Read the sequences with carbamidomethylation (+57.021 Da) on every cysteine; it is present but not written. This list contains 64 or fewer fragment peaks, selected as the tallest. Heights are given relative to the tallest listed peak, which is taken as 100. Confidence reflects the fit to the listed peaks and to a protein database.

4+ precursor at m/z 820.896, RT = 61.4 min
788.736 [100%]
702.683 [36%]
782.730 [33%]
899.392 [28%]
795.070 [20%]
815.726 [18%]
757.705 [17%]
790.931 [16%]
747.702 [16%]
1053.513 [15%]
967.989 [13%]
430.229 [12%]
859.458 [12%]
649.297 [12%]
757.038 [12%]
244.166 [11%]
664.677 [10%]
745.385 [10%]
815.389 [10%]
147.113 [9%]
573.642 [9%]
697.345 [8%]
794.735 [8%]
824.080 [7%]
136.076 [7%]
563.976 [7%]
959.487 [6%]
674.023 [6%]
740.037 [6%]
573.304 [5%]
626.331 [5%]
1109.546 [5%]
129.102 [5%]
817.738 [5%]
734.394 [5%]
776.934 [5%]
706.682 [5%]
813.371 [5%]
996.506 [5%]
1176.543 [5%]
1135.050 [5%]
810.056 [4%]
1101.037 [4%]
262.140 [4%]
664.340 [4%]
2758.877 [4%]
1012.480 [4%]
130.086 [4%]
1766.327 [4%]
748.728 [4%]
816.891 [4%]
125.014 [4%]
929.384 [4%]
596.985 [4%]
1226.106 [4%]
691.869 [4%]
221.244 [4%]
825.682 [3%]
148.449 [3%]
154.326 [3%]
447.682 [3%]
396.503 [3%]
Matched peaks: {"129.102": "y1-H2O", "130.086": "y1-NH3", "136.076": "immonium Y", "147.113": "y1", "244.166": "y2", "573.304": "b15+++", "573.642": "b15+++ iso1", "596.985": "b16+++", "649.297": "y6", "664.340": "b18+++", "702.683": "b19+++", "734.394": "b13++", "745.385": "b7", "757.038": "b20+++", "790.931": "b14++", "794.735": "b21+++", "795.070": "b21+++ iso1", "859.458": "b15++", "899.392": "y8", "1012.480": "y9", "1053.513": "b19++", "1135.050": "b20++", "1226.106": "b22-H2O++"}
Peptide matches:
* ITRSASEPNLNRQLHASDDYLSYSCASPK | highly likely
Modified residues: only the fixed ones; Calculated monoisotopic mass: 3279.5579 Da; Taxon: Trichoplusia ni

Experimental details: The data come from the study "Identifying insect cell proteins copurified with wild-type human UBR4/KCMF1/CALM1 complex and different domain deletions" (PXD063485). The origin of the sample is Trichoplusia ni. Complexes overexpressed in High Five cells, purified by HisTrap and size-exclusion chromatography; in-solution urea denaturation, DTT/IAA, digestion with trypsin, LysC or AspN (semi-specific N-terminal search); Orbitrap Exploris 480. The sample: strain: High Five cells; material: purified recombinant human UBR4/KCMF1/CALM1 complex with copurified insect proteins; extract: HisTrap affinity and size-exclusion purification. For digestion, trypsin was used. Mass spectrometer: Orbitrap Exploris 480. Fragmentation method: HCD.